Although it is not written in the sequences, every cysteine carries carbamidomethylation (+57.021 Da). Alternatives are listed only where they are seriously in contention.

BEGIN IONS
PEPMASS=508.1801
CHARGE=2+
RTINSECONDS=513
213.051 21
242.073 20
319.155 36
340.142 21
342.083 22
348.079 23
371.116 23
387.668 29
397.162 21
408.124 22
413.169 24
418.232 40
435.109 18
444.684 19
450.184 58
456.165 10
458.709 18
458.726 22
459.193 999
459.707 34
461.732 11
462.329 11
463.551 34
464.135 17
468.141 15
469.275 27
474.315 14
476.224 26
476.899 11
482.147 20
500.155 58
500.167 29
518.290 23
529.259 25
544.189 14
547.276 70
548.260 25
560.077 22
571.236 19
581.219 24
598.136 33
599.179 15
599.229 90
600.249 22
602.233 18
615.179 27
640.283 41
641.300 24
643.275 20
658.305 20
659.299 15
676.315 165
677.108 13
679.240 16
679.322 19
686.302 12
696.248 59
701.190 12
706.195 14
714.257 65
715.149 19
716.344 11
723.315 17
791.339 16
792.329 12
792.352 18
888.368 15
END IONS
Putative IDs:
1. GS(ph)DEEVDGK, 99%
Mods: phosphorylation on S2 | Molecular formula: C36H59N10O22P | Monoisotopic mass: 1014.3543 Da | Error: -8.5 ppm | Intensity explained: 60% | Cleavages seen: 5 of 8 | Protein match: Myosin-9 (MYH9, P35579) | Location: 1942-1950 | Specificity: one end was not made by the enzyme
Annotation:
- 319.155: y3+
- 418.232: y4+
- 547.276: y5+
- 676.315: y6+
- 791.339: y7+
- 598.136: b5+
- 529.259: y5-H2O+
- 658.305: y6-H2O+
- 659.299: y6-NH3+
- 387.668: y7-NH3++
- 242.073: b3-H3PO4+
- 371.116: b4-H3PO4+
- 500.167: b5-H3PO4+
- 599.229: b6-H3PO4+
- 714.257: b7-H3PO4+
- 459.193: parent-H3PO4++

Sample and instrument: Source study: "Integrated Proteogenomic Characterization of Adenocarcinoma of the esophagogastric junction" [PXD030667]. The sample is from Homo sapiens. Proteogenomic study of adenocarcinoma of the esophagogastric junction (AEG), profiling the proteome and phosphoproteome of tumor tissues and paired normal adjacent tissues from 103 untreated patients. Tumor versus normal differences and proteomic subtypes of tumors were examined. The enzyme used for digestion was trypsin. Data were collected on autoflex.